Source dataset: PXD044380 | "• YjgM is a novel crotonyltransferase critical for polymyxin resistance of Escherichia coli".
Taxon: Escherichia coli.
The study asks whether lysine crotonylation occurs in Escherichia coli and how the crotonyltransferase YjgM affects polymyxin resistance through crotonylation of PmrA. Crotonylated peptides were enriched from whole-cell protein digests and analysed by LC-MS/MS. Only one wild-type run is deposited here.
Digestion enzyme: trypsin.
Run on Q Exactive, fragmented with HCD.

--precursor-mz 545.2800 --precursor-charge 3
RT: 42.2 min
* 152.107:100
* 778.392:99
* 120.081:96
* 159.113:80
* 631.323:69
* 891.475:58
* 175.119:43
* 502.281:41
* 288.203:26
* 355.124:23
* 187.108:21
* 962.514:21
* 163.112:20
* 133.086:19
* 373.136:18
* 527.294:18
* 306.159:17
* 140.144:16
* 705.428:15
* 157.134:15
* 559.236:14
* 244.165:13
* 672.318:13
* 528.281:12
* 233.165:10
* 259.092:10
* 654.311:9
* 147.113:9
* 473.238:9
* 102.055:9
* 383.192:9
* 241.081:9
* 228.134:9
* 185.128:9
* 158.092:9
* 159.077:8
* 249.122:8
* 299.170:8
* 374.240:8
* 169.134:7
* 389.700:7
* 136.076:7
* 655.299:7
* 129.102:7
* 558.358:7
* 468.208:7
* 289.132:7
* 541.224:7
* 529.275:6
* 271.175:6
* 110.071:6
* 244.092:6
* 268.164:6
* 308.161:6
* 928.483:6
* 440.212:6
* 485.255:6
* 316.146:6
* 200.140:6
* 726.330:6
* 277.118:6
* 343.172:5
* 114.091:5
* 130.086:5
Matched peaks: 175.119: y1, 306.159: y2, 502.281: y3, 631.323: y4, 778.392: y5, 389.700: y5 2+, 891.475: y6, 962.514: y7, 187.108: b2, 559.236: b5, 672.318: b6, 158.092: y1-NH3, 289.132: y2-NH3, 485.255: y3-NH3, 541.224: b5-H2O, 654.311: b6-H2O, 655.299: b6-NH3, 726.330: b7-NH3, 159.113: a2, 157.134: LA-CO internal, 185.128: LA internal, 200.140: NL-CO internal, 228.134: NL internal, 241.081: EE-H2O internal, 244.092: EN internal, 249.122: FE-CO internal, 259.092: EE internal, 277.118: FE internal, 299.170: NLA internal, 355.124: EEN-H2O internal, 373.136: EEN internal, 473.238: FEK[Crotonyl] internal, 102.055: imm E, 120.081: imm F
Top hit: SVEENLALFEK[Crotonyl]MR
Probability: 0.99
Other contenders: none in contention
PTMs: crotonylation on K11; Chemical formula: C72H116N18O23S; Calculated mass: 1632.8181 Da; Precursor mass error: +0.0 ppm; From protein: Glutamine--tRNA ligase (glnS, Q8X9H8); Taxon: Escherichia coli; Neutral mass: 1632.818 Da